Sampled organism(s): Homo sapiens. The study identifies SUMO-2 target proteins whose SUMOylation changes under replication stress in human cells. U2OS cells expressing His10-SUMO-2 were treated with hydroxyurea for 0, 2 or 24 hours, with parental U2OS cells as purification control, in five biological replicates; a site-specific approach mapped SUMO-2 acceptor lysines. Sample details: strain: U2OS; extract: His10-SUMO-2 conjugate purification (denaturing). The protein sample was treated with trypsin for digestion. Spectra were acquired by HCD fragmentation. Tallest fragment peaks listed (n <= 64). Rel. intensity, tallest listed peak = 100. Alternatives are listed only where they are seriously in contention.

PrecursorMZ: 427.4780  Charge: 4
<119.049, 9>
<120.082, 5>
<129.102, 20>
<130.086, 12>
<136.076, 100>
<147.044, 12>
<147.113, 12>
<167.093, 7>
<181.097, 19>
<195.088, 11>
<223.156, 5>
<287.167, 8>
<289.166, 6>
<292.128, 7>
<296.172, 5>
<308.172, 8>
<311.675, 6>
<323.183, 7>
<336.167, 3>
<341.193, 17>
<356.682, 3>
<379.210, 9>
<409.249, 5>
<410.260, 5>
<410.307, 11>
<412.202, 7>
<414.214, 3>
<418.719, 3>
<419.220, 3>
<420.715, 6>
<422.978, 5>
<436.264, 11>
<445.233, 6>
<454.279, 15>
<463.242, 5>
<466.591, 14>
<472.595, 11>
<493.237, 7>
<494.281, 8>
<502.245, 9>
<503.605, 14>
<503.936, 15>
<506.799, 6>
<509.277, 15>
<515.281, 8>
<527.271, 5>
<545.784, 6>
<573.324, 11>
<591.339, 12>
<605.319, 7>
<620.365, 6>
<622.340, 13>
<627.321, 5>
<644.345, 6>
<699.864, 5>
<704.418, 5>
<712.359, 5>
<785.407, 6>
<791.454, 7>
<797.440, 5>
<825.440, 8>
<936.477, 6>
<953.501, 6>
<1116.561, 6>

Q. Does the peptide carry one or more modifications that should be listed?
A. The answer is no.

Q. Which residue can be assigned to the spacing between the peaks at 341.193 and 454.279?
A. The step is 113.086; leucine or isoleucine (L/I) has residue mass 113.084 and matches it.

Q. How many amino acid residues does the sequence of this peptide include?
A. Its length is 14 residues.

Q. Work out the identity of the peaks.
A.
m/z 129.10: y1-H2O
m/z 130.09: y1-NH3
m/z 136.08: immonium Y
m/z 147.11: y1
m/z 167.09: internal GH-CO
m/z 195.09: internal GH
m/z 292.13: b2
m/z 296.17: y5²⁺
m/z 308.17: y8³⁺
m/z 323.18: y3-H2O
m/z 341.19: y3
m/z 422.98: precursor-H2O⁴⁺
m/z 436.26: y4-H2O
m/z 445.23: internal HIGH
m/z 454.28: y4
m/z 472.60: y12³⁺
m/z 493.24: b8-H2O²⁺
m/z 494.28: internal LRSH
m/z 502.25: b8²⁺
m/z 515.28: y13³⁺
m/z 591.34: y5
m/z 627.32: b10²⁺
m/z 704.42: y6
m/z 712.36: b12²⁺
m/z 785.41: b6
m/z 791.45: y7
m/z 1116.56: b9

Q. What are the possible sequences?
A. YQLRSHMSIHIGHK
Match confidence: 99%
Other possibilities: none close

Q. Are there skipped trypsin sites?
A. Yes: after R4 (1 in all).

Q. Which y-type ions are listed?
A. y1, y3, y4, y5, y6, y7, y8, y12 and y13.